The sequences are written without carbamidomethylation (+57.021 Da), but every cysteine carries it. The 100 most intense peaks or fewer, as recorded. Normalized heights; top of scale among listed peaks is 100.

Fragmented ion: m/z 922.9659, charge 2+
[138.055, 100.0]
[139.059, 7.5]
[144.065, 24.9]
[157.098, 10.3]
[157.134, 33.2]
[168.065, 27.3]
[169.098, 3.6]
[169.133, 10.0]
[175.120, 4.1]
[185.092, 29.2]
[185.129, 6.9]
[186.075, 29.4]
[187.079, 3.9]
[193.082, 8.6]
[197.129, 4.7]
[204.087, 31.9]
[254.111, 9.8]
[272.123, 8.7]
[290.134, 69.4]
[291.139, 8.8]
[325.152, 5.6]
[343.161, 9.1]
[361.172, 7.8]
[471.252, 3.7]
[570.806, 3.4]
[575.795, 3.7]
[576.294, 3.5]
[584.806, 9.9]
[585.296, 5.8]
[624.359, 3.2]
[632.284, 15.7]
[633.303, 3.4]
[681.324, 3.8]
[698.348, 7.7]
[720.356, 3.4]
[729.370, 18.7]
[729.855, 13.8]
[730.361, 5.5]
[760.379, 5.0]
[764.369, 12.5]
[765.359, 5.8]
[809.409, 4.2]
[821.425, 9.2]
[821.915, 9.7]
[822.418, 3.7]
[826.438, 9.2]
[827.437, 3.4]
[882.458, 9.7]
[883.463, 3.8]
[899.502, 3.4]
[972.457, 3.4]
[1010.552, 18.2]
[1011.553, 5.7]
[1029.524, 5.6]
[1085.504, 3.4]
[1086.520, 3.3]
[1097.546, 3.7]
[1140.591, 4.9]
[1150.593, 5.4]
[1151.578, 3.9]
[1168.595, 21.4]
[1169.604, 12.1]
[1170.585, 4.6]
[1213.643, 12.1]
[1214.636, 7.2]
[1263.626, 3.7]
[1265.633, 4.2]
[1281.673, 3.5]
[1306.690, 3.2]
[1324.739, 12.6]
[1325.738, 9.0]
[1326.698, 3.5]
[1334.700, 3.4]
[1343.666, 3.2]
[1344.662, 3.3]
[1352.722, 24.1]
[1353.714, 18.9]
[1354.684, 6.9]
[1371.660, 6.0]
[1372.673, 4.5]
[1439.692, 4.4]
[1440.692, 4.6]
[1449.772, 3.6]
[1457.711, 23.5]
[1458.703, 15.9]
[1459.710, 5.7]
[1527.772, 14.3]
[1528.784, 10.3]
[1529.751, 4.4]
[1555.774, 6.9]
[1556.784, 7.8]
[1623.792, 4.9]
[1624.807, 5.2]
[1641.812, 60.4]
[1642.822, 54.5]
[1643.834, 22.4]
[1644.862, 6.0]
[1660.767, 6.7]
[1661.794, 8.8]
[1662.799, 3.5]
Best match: AIPVSREEKPSSAPSS + O-linked sugar of composition HexNAc1 (+203.079 Da) (site open)
Conf.: highly likely
Competing matches: nothing close
Measured neutral mass: 1843.917 Da
Peaks accounted for:
* 138.055 = ox HexNAc fragment
* 139.059 = ox HexNAc fragment isotope
* 144.065 = ox HexNAc fragment
* 157.098 = int PS-CO
* 157.134 = a2
* 168.065 = ox HexNAc-2H2O
* 169.098 = int AP
* 169.133 = int PV-CO
* 185.092 = int PS
* 185.129 = b2
* 186.075 = ox HexNAc-H2O
* 187.079 = ox HexNAc-H2O isotope
* 193.082 = y2
* 197.129 = int PV
* 204.087 = ox HexNAc
* 272.123 = y3-H2O
* 290.134 = y3
* 291.139 = y3 isotope
* 343.161 = y4-H2O
* 361.172 = y4
* 632.284 = y7
* 698.348 = int PVSREE
* 720.356 = y14-H2O(2+)
* 729.370 = y14(2+)
* 760.379 = y8
* 821.425 = Y0(2+)
* 882.458 = b8
* 883.463 = b8 isotope
* 1010.552 = b9
* 1011.553 = b9 isotope
* 1281.673 = b12
* 1334.700 = b13-H2O
* 1343.666 = y13-NH3
* 1344.662 = y13-NH3 isotope
* 1352.722 = b13
* 1439.692 = y14-H2O
* 1440.692 = y14-NH3
* 1449.772 = b14
* 1457.711 = y14
* 1458.703 = y14 isotope
* 1459.710 = y14 2nd isotope
* 1641.812 = Y0
* 1642.822 = Y0 isotope
* 1643.834 = Y0 2nd isotope

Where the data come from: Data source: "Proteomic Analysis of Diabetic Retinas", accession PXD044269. The sample was prepared from Mus musculus. Experimental condition: strain: C57BL/6J; material: retina; extract: global proteome (no glycan enrichment). Protein cleavage by trypsin. MS/MS on LTQ Orbitrap Velos, fragmentation by HCD.